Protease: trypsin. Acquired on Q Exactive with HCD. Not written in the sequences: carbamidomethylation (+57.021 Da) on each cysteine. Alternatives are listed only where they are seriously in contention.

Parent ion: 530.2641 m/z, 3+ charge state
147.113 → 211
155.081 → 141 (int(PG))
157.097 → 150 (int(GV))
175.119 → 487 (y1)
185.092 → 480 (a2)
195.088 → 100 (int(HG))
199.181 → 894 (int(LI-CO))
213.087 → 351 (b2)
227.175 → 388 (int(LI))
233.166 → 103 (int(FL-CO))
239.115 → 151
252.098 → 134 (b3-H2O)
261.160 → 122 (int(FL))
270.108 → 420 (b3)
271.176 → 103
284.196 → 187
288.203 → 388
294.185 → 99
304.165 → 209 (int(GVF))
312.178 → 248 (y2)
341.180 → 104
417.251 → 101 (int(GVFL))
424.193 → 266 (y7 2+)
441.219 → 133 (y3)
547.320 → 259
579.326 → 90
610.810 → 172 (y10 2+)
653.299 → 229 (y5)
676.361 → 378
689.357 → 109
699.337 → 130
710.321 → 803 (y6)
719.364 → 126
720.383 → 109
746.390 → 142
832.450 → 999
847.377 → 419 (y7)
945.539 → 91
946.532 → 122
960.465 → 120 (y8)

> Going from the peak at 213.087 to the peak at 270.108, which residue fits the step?
The step is 57.021; glycine (G) has residue mass 57.021 and matches it.

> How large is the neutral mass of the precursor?
(m/z − 1.00728) × 3 = 1587.770 Da.

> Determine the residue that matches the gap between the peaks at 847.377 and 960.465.
Between the peaks lies a gap of 113.088, matching leucine or isoleucine (L/I), for which the residue mass is 113.084.

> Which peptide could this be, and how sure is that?
DPGVFLIHGPDEHR, fairly high